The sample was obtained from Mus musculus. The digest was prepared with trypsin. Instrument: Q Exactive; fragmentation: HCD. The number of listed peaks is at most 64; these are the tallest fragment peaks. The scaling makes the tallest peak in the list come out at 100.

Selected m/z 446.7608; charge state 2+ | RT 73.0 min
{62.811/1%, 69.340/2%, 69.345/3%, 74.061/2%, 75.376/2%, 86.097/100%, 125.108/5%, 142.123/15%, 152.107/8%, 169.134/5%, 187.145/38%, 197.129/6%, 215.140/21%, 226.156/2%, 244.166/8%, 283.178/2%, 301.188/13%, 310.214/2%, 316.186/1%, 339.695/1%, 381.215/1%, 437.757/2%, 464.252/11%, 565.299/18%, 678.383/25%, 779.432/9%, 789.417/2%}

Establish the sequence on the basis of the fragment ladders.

Precursor at m/z 446.7608 and 2+, hence neutral mass 891.507 Da.

y ladder (C-terminus first), start = water + proton (19.018):
y2 244.166: +225.148 = possibly K + P (order not shown)
y3 301.188: +57.022 = G
y4 464.252: +163.064 = Y
y5 565.299: +101.047 = T
y6 678.383: +113.084 = L/I
y7 779.432: +101.049 = T
Remaining mass between the last y ion and MH+: 113.08 = L/I

These steps get as far as LTLTYG[225.148 Da], leaving the gaps open. L is written for L/I.

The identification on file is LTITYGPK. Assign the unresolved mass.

PK accounts for the 225.148 gap (calc. 225.148).
Peptide mass: 891.507 Da (calculated).

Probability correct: 0.99
Peak labels: 244.17 y2, 301.19 y3, 464.25 y4, 565.30 y5, 678.38 y6, 339.70 y6^2, 779.43 y7, 215.14 b2, 226.16 y2-18, 283.18 y3-18, 381.22 y7-18^2, 197.13 b2-18, 310.21 b3-18, 187.15 a2, 437.76 prec-18^2, 316.19 int. TIT, 74.06 imm(T), 86.10 imm(L/I)